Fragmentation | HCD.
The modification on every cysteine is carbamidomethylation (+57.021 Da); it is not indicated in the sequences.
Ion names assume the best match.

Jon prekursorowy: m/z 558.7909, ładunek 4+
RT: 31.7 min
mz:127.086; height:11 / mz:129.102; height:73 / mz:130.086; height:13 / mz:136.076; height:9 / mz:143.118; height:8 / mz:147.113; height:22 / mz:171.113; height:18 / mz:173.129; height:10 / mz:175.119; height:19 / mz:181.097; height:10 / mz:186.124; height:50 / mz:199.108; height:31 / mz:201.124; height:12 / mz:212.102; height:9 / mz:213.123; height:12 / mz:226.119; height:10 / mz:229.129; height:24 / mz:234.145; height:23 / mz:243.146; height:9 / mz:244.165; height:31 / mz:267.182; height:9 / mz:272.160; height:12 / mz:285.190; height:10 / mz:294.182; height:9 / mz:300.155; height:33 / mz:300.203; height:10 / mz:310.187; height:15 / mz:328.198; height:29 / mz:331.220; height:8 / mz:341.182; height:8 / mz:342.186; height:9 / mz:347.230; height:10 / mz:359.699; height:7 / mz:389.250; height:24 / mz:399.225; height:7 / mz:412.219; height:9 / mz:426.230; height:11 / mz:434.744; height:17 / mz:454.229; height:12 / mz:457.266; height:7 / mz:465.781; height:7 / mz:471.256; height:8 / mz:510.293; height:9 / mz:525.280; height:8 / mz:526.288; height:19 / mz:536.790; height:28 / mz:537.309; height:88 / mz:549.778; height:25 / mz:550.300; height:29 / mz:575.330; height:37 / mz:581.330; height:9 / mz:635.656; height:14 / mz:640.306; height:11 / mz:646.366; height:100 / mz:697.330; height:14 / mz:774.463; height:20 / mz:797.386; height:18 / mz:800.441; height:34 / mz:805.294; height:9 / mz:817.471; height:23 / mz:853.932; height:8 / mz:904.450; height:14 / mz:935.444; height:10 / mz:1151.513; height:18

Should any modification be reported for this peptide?
Yes. To report: carbamylation on the N-terminus.

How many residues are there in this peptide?
20 residues long.

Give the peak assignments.
129.102 y1-H2O, 130.086 y1-NH3, 136.076 imm(Y), 147.113 y1, 212.102 b2-NH3, 229.129 b2, 234.145 y2, 300.203 a3, 310.187 b3-H2O, 328.198 b3, 347.230 y3, 359.699 y6 2+, 399.225 int. PTIS, 510.293 y4, 581.330 y5, 635.656 y17 3+, 640.306 y11 2+, 697.330 y12 2+, 797.386 y14 2+, 853.932 y15 2+, 904.450 y16 2+, 935.444 y8, 1151.513 y10

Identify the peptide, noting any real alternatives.
(+43.01)-GKVPTISINKTDGCHAYLSK - firm

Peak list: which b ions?
b2 and b3.

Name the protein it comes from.
Adenylyl cyclase-associated protein 1 (CAP1, Q01518), residues 403 to 422.

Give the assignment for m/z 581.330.
The peak at m/z 581.330 comes from y5, that is, the last 5 residues (AYLSK), charge 1+.

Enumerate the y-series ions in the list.
y1, y2, y3, y4, y5, y6, y8, y10, y11, y12, y14, y15, y16 and y17.